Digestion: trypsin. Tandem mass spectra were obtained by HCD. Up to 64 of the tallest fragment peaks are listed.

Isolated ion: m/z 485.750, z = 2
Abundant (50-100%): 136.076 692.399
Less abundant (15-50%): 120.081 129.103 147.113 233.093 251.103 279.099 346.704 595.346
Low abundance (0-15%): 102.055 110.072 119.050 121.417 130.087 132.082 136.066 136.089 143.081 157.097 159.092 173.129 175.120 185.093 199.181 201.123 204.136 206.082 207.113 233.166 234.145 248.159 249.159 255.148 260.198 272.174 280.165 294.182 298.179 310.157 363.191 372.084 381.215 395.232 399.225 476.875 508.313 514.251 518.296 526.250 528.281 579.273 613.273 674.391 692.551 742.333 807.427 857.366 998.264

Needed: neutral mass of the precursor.
The expression (m/z − 1.00728) × 2 evaluates to 969.485 Da.

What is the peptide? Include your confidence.
* YDPSLTFK (near certain)

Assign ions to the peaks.
120.081 F immonium; 129.103 y1-H2O; 130.087 y1-NH3; 136.076 Y immonium; 147.113 y1; 157.097 internal PS-CO; 173.129 internal SL-CO; 185.093 internal PS; 201.123 internal SL; 251.103 a2; 279.099 b2; 294.182 y2; 298.179 y5^2+; 346.704 y6^2+; 395.232 y3; 399.225 internal PSLT; 508.313 y4; 595.346 y5; 674.391 y6-H2O; 692.399 y6; 807.427 y7

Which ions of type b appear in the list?
b2.

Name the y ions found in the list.
y1, y2, y3, y4, y5, y6 and y7.

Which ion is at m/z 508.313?
The peak at m/z 508.313 is the ion y4, which here means the last 4 residues (LTFK), charge 1+.

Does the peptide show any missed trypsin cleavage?
There are none.